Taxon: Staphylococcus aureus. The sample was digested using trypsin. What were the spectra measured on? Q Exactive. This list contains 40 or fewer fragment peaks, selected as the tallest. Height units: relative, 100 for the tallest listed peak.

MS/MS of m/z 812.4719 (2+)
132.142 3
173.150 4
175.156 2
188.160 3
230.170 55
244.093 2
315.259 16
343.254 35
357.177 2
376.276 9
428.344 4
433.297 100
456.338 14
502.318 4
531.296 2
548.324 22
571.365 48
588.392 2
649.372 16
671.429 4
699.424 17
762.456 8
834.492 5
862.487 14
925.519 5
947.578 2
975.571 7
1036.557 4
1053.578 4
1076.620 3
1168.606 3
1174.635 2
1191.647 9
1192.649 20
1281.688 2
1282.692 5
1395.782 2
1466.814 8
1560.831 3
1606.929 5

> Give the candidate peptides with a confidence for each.
1. [+229.1629]-LIDQYLTN[+0.9840]GK[+229.1629] (0.99)

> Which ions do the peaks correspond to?
230.17 → tag ion
244.09 → DQ internal
315.26 → a1
343.25 → b1
357.18 → IDQ internal
376.28 → y1
428.34 → a2
433.30 → y2
456.34 → b2
531.30 → y3-NH3
548.32 → y3
571.37 → b3
649.37 → y4
671.43 → a4
699.42 → b4
762.46 → y5
834.49 → a5
862.49 → b5
925.52 → y6
947.58 → a6
975.57 → b6
1036.56 → y7-NH3
1053.58 → y7
1076.62 → b7
1168.61 → y8
1191.65 → b8
1281.69 → y9

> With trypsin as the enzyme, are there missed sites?
Missed sites: 0.

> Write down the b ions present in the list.
b1, b2, b3, b4, b5, b6, b7 and b8.

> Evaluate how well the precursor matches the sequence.
Calculated m/z: 812.4715; error: +0.4 ppm.